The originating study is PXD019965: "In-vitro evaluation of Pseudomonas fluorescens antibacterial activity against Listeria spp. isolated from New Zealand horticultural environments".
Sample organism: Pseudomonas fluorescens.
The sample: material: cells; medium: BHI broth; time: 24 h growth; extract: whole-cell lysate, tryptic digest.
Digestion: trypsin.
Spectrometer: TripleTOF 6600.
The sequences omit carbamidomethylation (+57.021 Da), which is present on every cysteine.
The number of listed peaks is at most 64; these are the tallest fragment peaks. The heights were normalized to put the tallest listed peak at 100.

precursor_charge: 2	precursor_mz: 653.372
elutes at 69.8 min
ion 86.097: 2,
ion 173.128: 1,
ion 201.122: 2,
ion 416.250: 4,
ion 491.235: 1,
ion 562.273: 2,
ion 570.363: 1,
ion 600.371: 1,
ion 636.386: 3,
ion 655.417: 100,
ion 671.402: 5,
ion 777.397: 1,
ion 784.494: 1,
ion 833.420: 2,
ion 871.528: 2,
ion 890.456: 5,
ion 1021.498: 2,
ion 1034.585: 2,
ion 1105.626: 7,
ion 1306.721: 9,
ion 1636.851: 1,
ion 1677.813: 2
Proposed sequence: TVAYSLAAIPTAK
How sure: low
Other candidates: TVAYSIAAIPTAK [low]
These differ only by I and L, which have the same mass.
What each peak is, assuming the first: 86.097: L/I immonium; 173.128: a2; 201.122: b2; 416.250: y4; 600.371: y6; 671.402: y7; 784.494: y8; 871.528: y9; 1034.585: y10; 1105.626: y11